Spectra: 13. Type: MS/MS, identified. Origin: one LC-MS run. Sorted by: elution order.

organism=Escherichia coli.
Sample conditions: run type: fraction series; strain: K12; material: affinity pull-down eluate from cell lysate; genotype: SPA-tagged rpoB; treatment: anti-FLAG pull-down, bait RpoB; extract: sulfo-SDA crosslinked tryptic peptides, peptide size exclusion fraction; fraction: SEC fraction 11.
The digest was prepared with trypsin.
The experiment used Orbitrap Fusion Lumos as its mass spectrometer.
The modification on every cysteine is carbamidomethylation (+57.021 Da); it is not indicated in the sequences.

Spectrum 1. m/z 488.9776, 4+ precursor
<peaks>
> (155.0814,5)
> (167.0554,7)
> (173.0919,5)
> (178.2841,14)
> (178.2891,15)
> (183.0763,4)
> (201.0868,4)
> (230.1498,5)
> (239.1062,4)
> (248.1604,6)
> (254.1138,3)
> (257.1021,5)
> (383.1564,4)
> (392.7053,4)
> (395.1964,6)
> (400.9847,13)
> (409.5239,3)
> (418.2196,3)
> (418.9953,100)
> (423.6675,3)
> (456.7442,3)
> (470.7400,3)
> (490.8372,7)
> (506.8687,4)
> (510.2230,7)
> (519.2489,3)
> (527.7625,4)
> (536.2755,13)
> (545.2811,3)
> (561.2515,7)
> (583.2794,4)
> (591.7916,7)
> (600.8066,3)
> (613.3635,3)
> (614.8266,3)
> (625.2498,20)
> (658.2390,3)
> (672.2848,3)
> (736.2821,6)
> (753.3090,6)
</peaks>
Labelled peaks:
m/z 173.09: a2
m/z 183.08: b2-H2O
m/z 201.09: b2
m/z 230.15: y2-H2O
m/z 248.16: y2
m/z 254.11: b3-H2O
m/z 383.16: b4-H2O
m/z 395.20: y3
m/z 470.74: b9-H2O++
m/z 510.22: y4
m/z 527.76: b10-H2O++
m/z 561.25: y5-CH4SO
m/z 591.79: b11-H2O++
m/z 625.25: y5
m/z 736.28: y6-NH3
m/z 753.31: y6
Shortlist:
* EAAEKDKVSNQQDDM[Oxidation]TK 0.90
PTMs: oxidation on M15
Calculated mass: 1951.8793 Da
Stretches of unproven order: E1-A2, A3-Q11, T16-K17

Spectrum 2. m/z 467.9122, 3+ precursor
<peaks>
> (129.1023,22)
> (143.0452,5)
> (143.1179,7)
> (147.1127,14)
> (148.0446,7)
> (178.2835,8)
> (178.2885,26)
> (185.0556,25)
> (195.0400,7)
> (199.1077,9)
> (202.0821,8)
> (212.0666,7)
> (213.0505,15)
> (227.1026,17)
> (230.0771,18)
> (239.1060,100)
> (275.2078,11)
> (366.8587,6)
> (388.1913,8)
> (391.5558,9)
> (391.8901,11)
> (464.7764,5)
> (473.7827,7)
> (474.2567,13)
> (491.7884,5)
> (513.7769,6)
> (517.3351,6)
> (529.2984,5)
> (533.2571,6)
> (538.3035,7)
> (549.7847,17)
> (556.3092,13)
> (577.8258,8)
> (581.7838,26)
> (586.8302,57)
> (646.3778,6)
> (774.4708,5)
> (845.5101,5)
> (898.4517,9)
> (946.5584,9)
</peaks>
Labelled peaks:
m/z 129.10: y1-H2O
m/z 147.11: y1
m/z 202.08: a2
m/z 212.07: b2-H2O
m/z 213.05: b2-NH3
m/z 230.08: b2
m/z 275.21: y2
m/z 391.56: y10+++
m/z 391.89: y10+++ 13C
m/z 464.78: y8-H2O++
m/z 473.78: y8++
m/z 517.34: y4
m/z 529.30: y9-H2O++
m/z 538.30: y9++
m/z 577.83: y10-H2O++
m/z 586.83: y10++
m/z 646.38: y5
m/z 774.47: y6
m/z 845.51: y7
m/z 946.56: y8
Shortlist:
* DNPETAKEIEKK 0.99
PTMs: none
Calculated mass: 1400.7147 Da
Stretches of unproven order: D1-N2, I9-E10

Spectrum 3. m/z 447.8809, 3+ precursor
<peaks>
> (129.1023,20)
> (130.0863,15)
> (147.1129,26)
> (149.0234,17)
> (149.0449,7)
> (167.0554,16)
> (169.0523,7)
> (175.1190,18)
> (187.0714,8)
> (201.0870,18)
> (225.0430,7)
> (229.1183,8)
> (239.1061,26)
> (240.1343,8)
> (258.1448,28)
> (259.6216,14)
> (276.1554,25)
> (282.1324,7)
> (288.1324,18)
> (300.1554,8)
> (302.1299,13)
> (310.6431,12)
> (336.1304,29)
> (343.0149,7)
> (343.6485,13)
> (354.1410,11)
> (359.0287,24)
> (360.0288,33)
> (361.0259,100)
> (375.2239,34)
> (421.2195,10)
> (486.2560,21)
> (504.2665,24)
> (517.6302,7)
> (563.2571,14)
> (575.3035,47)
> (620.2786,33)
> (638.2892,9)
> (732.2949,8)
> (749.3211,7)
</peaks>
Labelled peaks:
m/z 129.10: y1-H2O
m/z 130.09: y1-NH3
m/z 147.11: y1
m/z 187.07: int GE
m/z 201.09: int EA
m/z 229.12: int EV
m/z 258.14: y2-H2O
m/z 276.16: y2
m/z 282.13: b5-H2O++
m/z 300.16: int AEV
m/z 310.64: b6-H2O++
m/z 336.13: b3-H2O
m/z 354.14: b3
m/z 375.22: y3
m/z 486.26: y4-H2O
m/z 504.27: y4
m/z 563.26: b5-H2O
m/z 575.30: y5
m/z 620.28: b6-H2O
m/z 638.29: b6
m/z 749.32: b7-H2O
Shortlist:
* ESHLNGEAEVEK 0.99
PTMs: none
Calculated mass: 1340.6208 Da
Stretches of unproven order: E1-H3, L4-G6

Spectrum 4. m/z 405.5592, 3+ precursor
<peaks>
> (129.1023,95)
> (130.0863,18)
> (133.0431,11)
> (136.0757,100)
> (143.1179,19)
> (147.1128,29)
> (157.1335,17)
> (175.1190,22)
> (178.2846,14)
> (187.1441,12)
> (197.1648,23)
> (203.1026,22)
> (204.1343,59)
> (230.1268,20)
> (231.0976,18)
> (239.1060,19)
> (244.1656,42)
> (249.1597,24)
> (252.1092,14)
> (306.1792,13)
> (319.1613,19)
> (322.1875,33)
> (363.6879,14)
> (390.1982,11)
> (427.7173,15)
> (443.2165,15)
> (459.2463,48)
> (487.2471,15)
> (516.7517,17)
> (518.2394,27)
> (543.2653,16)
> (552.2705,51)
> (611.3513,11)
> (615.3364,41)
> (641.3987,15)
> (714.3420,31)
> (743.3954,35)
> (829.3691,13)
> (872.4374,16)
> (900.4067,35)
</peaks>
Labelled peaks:
m/z 175.12: y1
m/z 230.13: y3++
m/z 322.19: y2
m/z 363.69: y6-NH3++
m/z 427.72: y7-H2O++
m/z 459.25: y3
m/z 487.25: y8++
m/z 615.34: y5
m/z 743.40: y6
m/z 872.44: y7
Shortlist:
* KITEQGVHFR 0.99
PTMs: none
Calculated mass: 1213.6568 Da
Stretches of unproven order: K1-I2, G6-V7

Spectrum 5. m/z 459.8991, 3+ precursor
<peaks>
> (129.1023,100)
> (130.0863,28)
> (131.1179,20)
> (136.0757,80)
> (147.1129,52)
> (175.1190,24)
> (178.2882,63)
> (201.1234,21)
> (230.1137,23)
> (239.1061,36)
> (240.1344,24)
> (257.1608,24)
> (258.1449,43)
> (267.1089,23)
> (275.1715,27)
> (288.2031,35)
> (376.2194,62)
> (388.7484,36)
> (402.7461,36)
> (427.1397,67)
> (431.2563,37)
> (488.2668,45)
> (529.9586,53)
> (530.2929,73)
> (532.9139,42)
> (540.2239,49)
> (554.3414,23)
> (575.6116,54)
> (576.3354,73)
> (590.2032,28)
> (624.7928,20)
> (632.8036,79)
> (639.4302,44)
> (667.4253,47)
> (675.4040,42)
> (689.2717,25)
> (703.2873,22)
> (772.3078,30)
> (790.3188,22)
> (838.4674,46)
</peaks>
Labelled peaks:
m/z 129.10: y1-H2O
m/z 130.09: y1-NH3
m/z 136.08: immonium Y
m/z 147.11: y1
m/z 257.16: y2-H2O
m/z 258.14: y2-NH3
m/z 275.17: y2
m/z 376.22: y3
m/z 427.14: int CEH
m/z 488.27: y8++
m/z 540.22: b4
m/z 576.34: y5
m/z 590.20: int CEHY
m/z 632.80: y10++
m/z 675.40: y6
m/z 703.29: b5
m/z 838.47: y7
Shortlist:
* ICEHYVTVTQK 0.99
PTMs: only the fixed ones
Calculated mass: 1376.6758 Da
Stretches of unproven order: C2-E3, T7-V8

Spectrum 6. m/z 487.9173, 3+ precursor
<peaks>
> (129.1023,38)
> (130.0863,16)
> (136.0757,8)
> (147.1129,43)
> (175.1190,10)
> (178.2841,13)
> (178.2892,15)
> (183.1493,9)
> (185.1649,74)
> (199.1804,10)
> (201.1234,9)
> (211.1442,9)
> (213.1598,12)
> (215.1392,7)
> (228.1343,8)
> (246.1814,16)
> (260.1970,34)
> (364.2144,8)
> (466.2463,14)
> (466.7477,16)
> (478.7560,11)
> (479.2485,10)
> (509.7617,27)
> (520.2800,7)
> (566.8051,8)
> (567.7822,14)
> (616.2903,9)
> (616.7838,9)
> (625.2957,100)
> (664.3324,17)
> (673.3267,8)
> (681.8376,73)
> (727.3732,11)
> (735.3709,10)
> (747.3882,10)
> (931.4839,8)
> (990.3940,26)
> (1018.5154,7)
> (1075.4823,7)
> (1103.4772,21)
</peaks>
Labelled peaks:
m/z 129.10: y1-H2O
m/z 130.09: y1-NH3
m/z 147.11: y1
m/z 185.16: a2
m/z 213.16: b2
m/z 260.20: y2
m/z 520.28: y4
m/z 567.78: y10++
m/z 616.29: y11-H2O++
m/z 616.78: y11-NH3++
m/z 625.30: y11++
m/z 664.33: y6
m/z 673.33: y12-NH3++
m/z 681.84: y12++
m/z 727.37: b6
m/z 735.37: y7
Shortlist:
* VIDRDQAGSMELK 0.99
PTMs: none
Calculated mass: 1460.7293 Da
Stretches of unproven order: R4-Q6, G8-S9, M10-E11

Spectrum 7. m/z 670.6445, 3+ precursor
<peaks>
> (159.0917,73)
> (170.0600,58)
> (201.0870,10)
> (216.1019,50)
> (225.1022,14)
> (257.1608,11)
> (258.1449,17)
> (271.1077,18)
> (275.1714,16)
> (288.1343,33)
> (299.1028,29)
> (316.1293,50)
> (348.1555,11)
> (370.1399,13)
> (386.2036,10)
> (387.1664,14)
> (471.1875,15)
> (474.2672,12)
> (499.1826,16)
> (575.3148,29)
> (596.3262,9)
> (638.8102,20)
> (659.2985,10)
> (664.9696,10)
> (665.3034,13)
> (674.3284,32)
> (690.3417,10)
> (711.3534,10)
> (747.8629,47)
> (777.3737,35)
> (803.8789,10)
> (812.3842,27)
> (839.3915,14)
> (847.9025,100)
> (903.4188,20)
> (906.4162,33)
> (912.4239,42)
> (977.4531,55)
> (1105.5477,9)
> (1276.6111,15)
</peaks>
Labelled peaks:
m/z 159.09: immonium W
m/z 201.09: int EA
m/z 257.16: y2-H2O
m/z 258.14: y2-NH3
m/z 275.17: y2
m/z 288.13: a2
m/z 316.13: b2
m/z 348.16: int AEF
m/z 386.20: y3-NH3
m/z 387.17: b3
m/z 474.27: y4
m/z 575.31: y5
m/z 638.81: y12++
m/z 664.97: prec-NH3+++
m/z 665.30: prec-NH3+++ 13C
m/z 674.33: y13++
m/z 690.34: y6
m/z 747.86: y14++
m/z 777.37: y7
m/z 812.38: y15++
m/z 839.39: y16-NH3++
m/z 847.90: y16++
m/z 903.42: y17-H2O++
m/z 906.42: y8
m/z 912.42: y17++
m/z 977.45: y9
m/z 1105.55: y10
m/z 1276.61: y12
Shortlist:
* WEAEFAGNKAESDTAQQK 0.99
PTMs: none
Calculated mass: 2008.9126 Da
Stretches of unproven order: G7-N8, A15-Q16, Q17-K18

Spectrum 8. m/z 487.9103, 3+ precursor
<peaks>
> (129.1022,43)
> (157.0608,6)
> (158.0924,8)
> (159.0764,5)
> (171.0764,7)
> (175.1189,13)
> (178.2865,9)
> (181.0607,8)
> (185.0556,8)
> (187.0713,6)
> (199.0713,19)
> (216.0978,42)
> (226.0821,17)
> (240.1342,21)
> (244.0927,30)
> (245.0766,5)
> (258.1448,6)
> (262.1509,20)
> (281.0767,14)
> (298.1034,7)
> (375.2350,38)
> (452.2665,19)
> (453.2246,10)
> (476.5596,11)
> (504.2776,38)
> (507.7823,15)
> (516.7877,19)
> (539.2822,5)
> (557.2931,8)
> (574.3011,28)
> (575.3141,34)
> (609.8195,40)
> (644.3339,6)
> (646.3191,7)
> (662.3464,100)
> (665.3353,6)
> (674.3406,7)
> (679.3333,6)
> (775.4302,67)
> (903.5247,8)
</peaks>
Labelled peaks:
m/z 158.09: y1-NH3
m/z 159.08: int SA
m/z 175.12: y1
m/z 187.07: int AD
m/z 216.10: a2
m/z 226.08: b2-H2O
m/z 240.13: int EK-H2O
m/z 244.09: b2
m/z 245.08: int DE
m/z 258.14: int EK
m/z 262.15: y2
m/z 298.10: b3-NH3
m/z 375.24: y3
m/z 452.27: y8++
m/z 504.28: y4
m/z 507.78: y9-H2O++
m/z 516.79: y9++
m/z 574.30: y10++
m/z 575.31: y5
m/z 609.82: y11++
m/z 644.33: y6-H2O
m/z 662.35: y6
m/z 665.34: y12-H2O++
m/z 674.34: y12++
m/z 775.43: y7
m/z 903.52: y8
Shortlist:
* NEADEKLSAELSR 0.99
PTMs: none
Calculated mass: 1460.7107 Da
Stretches of unproven order: none

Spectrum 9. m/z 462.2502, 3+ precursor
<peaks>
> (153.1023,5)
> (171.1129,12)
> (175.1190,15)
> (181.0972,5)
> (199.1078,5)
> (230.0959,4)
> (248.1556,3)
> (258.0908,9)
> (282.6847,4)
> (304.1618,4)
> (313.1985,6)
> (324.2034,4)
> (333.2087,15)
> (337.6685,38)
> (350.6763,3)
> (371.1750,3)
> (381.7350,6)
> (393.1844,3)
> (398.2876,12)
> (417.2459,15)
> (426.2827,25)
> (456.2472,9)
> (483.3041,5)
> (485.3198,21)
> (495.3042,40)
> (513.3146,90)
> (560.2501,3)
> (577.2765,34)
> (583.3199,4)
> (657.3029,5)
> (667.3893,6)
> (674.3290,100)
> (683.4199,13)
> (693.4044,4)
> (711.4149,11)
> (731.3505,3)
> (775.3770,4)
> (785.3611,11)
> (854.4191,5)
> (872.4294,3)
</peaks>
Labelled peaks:
m/z 171.11: int GL
m/z 175.12: y1
m/z 181.10: int PT-H2O
m/z 199.11: int PT
m/z 230.10: int PC-CO
m/z 248.16: b5-H2O++
m/z 258.09: int PC
m/z 304.16: y2
m/z 313.20: b3
m/z 337.67: y5++
m/z 371.18: int PCL
m/z 398.29: a4
m/z 417.25: y3
m/z 426.28: b4
m/z 456.25: prec-H2O+++
m/z 485.32: a5
m/z 495.30: b5-H2O
m/z 513.31: b5
m/z 560.25: y4-NH3
m/z 577.28: y4
m/z 657.30: y5-NH3
m/z 674.33: y5
m/z 683.42: a7
m/z 693.40: b7-H2O
m/z 711.41: b7
m/z 775.38: y6
m/z 854.42: y7-H2O
m/z 872.43: y7
Shortlist:
* RVGLSPTPCLER 0.99
PTMs: only the fixed ones
Calculated mass: 1383.7293 Da
Stretches of unproven order: R1-G3

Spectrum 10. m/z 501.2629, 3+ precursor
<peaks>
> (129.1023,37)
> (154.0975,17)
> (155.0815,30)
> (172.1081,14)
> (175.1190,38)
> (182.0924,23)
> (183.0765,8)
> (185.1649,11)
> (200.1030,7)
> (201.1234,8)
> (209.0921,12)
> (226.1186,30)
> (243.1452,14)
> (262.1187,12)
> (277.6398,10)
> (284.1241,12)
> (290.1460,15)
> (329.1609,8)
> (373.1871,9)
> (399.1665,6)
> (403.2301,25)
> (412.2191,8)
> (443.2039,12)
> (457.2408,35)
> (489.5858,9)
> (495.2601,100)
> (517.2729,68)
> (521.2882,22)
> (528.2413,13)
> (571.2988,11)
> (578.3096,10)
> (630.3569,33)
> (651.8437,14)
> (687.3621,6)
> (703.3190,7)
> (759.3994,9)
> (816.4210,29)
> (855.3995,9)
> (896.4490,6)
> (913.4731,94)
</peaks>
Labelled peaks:
m/z 155.08: int PG
m/z 172.11: a2
m/z 175.12: y1
m/z 182.09: b2-H2O
m/z 183.08: b2-NH3
m/z 200.10: b2
m/z 243.15: int NK
m/z 262.12: int FN
m/z 284.12: int PGE
m/z 290.15: y2
m/z 329.16: b3-H2O
m/z 403.23: y3
m/z 412.22: int KPGE
m/z 443.20: b4-H2O
m/z 457.24: y8++
m/z 495.26: prec-H2O+++
m/z 517.27: y4
m/z 521.29: y9++
m/z 571.30: b5-H2O
m/z 578.31: y10++
m/z 630.36: y5
m/z 651.84: y11++
m/z 687.36: y12++
m/z 759.40: y6
m/z 816.42: y7
m/z 855.40: b8-NH3
m/z 896.45: y8-NH3
m/z 913.47: y8
Shortlist:
* QAFNKPGELNIDR 0.99
PTMs: none
Calculated mass: 1500.7685 Da
Stretches of unproven order: none

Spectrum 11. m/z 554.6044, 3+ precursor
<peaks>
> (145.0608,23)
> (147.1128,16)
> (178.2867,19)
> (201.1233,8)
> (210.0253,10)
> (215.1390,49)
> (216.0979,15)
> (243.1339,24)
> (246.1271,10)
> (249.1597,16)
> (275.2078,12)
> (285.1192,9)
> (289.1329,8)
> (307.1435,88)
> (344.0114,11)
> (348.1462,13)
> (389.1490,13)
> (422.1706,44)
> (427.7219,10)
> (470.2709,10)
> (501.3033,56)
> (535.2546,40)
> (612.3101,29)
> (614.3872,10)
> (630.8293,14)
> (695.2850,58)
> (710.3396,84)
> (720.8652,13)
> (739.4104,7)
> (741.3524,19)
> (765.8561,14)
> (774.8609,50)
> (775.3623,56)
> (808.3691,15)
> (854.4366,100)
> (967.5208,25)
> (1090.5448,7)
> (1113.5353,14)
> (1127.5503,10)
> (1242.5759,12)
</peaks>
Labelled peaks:
m/z 147.11: y1
m/z 215.14: a2
m/z 243.13: b2
m/z 289.13: y2-H2O
m/z 307.14: y2
m/z 348.15: y5++
m/z 389.15: int DLC
m/z 422.17: y3
m/z 427.72: b8++
m/z 470.27: b4
m/z 535.25: y4
m/z 612.31: b11-NH3++
m/z 695.29: y5
m/z 710.34: y12++
m/z 739.41: b7
m/z 765.86: y13-H2O++
m/z 774.86: y13++
m/z 775.36: y13++ 13C
m/z 808.37: y6
m/z 854.44: b8
m/z 967.52: b9
m/z 1127.55: b10
Shortlist:
* LEARPTADLCIDCK 0.99
PTMs: only the fixed ones
Calculated mass: 1660.7913 Da
Stretches of unproven order: A3-R4, P5-A7

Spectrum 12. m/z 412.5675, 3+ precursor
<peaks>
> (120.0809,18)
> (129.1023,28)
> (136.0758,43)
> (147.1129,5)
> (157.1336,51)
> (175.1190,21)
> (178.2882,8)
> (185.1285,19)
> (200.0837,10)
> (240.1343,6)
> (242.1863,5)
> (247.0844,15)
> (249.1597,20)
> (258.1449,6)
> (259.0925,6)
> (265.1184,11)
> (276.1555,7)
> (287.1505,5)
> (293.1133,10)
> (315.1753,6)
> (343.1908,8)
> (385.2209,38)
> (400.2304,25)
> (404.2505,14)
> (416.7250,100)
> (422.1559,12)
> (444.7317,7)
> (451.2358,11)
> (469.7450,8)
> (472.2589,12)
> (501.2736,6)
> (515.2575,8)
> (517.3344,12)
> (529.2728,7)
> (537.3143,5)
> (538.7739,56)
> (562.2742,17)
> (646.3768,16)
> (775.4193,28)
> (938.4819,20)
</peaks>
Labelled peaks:
m/z 129.10: y1-H2O
m/z 136.08: immonium Y
m/z 147.11: y1
m/z 157.13: a2
m/z 185.13: b2
m/z 258.14: y2-H2O
m/z 276.16: y2
m/z 315.18: y5-NH3++
m/z 404.25: y3
m/z 422.16: int YEE
m/z 469.75: y7++
m/z 472.26: b8-NH3++
m/z 517.33: y4
m/z 646.38: y5
m/z 775.42: y6
m/z 938.48: y7
Shortlist:
* LALYEEIKEK 0.99
PTMs: none
Calculated mass: 1234.6809 Da
Stretches of unproven order: L1-A2

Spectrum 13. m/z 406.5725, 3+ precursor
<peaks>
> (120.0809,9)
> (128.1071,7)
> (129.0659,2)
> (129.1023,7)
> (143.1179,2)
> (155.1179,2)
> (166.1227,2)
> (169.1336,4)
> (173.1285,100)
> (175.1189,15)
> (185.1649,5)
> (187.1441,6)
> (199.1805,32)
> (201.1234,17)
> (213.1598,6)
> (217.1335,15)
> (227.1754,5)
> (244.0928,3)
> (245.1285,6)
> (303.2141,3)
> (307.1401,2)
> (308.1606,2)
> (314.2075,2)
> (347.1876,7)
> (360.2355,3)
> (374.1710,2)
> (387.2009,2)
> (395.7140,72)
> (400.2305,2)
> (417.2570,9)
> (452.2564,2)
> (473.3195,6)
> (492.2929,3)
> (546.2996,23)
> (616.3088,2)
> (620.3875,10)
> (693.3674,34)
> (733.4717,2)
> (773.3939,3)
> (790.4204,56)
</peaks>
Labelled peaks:
m/z 120.08: immonium F
m/z 129.10: y1-H2O
m/z 143.12: a2
m/z 303.21: y2
m/z 360.24: y3
m/z 473.32: y4
m/z 620.39: y5
m/z 733.47: y6
Shortlist:
* LGAENIFLGRK 0.90
PTMs: none
Calculated mass: 1216.6928 Da
Stretches of unproven order: L1-N5, R10-K11
Probably co-isolated: TVLIPFENKR, 3+, precursor 406.24. Ions: y1 175.12, b2 201.12, b3 314.21, y3 417.26, y4 546.30, y5 693.37, y6 790.42